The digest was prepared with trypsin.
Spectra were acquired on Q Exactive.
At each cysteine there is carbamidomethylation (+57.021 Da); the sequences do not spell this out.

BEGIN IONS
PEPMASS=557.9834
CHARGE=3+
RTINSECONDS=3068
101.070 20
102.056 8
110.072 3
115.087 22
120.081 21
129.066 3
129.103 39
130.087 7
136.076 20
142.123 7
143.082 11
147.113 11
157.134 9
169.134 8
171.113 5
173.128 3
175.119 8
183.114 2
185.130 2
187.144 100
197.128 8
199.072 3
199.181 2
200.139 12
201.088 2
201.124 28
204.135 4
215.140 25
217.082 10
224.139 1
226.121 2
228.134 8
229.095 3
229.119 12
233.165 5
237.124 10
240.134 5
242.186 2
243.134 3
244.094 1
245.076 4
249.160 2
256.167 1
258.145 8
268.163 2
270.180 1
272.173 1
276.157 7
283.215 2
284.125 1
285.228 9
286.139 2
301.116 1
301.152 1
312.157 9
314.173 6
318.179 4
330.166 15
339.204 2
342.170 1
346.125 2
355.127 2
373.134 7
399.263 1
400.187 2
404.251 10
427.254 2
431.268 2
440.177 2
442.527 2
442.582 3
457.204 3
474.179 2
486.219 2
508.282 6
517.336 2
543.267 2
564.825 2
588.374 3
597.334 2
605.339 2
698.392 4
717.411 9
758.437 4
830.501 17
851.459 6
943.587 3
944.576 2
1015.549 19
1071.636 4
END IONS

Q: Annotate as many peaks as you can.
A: 147.113 y1 +K, 204.135 y2 +G, 318.179 y3 +N, 431.268 y4 +I, 1015.549 y10, 508.282 y10++, 564.825 y11++ +I, 215.140 b2 +TL, 330.166 b3 +D, 129.103 y1-H2O, 130.087 y1-NH3, 301.152 y3-NH3, 197.128 b2-H2O, 312.157 b3-H2O, 187.144 a2, 228.134 IGG internal, 229.095 GGN internal, 400.187 GNLD internal

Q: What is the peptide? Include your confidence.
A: TLDITIGGNLDKINGK (99%)

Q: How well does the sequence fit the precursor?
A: Computed m/z 557.9807, giving +4.8 ppm error.

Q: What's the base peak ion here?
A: You are looking at a2 at m/z 187.144, which corresponds to the first 2 residues (TL), charge 1+, minus CO.